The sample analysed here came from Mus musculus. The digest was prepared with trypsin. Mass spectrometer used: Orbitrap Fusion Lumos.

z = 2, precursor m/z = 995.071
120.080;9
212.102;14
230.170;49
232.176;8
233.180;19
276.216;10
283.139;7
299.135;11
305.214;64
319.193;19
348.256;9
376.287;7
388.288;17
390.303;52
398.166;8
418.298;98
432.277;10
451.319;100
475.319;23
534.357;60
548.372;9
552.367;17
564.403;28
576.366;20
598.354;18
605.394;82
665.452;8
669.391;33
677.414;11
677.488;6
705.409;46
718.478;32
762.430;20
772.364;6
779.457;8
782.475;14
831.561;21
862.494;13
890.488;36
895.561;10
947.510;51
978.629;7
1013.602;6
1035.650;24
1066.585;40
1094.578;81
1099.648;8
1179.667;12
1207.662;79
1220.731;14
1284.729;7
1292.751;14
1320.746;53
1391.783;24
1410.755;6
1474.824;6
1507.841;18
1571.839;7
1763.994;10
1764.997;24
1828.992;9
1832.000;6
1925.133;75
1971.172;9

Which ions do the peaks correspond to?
[(120.080, "immonium F"), (305.214, "cleaved tag"), (390.303, "a(1)"), (418.298, "b(1)"), (451.319, "y(1)"), (475.319, "b(2)"), (534.357, "y(2)-CH4SO"), (548.372, "a(3)"), (576.366, "b(3)"), (598.354, "y(2)"), (605.394, "y(3)-CH4SO"), (669.391, "y(3)"), (677.414, "a(4)"), (705.409, "b(4)"), (718.478, "y(4)-CH4SO"), (762.430, "b(5)"), (782.475, "y(4)"), (831.561, "y(5)-CH4SO"), (862.494, "a(6)"), (890.488, "b(6)"), (895.561, "y(5)"), (947.510, "b(7)"), (978.629, "y(6)-CH4SO"), (1035.650, "y(7)-CH4SO"), (1066.585, "a(8)"), (1094.578, "b(8)"), (1099.648, "y(7)"), (1179.667, "a(9)"), (1207.662, "b(9)"), (1220.731, "y(9)-CH4SO"), (1284.729, "y(9)"), (1292.751, "a(10)"), (1320.746, "b(10)"), (1391.783, "b(11)"), (1474.824, "b(12)-CH4SO"), (1507.841, "y(12)-CH4SO"), (1571.839, "y(12)")]

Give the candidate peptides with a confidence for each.
1. (tmtpro)-IGTEGQGFLIAM(ox)K(tmtpro) (almost certain)